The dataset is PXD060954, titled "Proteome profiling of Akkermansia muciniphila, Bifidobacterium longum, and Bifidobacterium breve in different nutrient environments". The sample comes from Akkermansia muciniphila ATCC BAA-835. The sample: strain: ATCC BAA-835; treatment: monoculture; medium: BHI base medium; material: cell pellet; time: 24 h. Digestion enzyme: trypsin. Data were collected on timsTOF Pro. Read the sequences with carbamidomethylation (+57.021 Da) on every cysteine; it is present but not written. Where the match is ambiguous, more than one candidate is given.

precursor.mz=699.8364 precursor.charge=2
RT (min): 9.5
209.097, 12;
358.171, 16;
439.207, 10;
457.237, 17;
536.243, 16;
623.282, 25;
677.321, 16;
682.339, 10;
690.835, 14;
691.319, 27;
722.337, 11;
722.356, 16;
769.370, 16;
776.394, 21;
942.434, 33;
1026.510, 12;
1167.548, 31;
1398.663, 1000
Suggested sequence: KNDVGYVSGMSNK, probability 90%
Calculated monoisotopic mass: 1397.6609 Da | Error: -1.9 ppm | Intensity explained: 92% | Bonds covered: 5 of 12 | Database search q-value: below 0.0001 | Precursor neutral mass: 1397.658 Da
Identified fragments:
358.171: b3
457.237: b4
536.243: y5
623.282: y6
677.321: b6
690.835: p-H2O^2
691.319: p-NH3^2
722.356: y7
776.394: b7
942.434: y9
1398.663: p